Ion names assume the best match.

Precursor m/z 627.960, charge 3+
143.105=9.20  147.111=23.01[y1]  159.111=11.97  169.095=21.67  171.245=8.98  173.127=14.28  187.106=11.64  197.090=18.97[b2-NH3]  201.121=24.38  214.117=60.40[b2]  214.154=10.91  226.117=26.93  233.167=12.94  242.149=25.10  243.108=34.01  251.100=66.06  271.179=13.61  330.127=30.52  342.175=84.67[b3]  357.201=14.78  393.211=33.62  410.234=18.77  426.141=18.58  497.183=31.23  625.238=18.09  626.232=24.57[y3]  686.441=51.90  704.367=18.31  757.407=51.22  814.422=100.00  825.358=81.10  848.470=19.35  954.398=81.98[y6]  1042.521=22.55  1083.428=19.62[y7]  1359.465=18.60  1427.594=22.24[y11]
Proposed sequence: VNQIGSVTESLQAC(gsh)K 70% / VNQIGSVTESIQAC(gsh)K 15%
The I/L forms fit the peaks equally well.
Precursor neutral mass: 1880.858 Da

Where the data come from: The sample was taken from Homo sapiens. Experimental condition: strain: HCT116; material: cells; treatment: doxorubicin and biotin; dose: doxorubicin 1 µM; biotin 50 µM; time: 24 h; medium: McCoy's 5A with dialyzed FBS; extract: streptavidin enrichment of biotinylated proteins. Cleaved with trypsin. The instrument in this experiment was Q Exactive. Charge deconvolution was applied to those fragments whose charge was readable.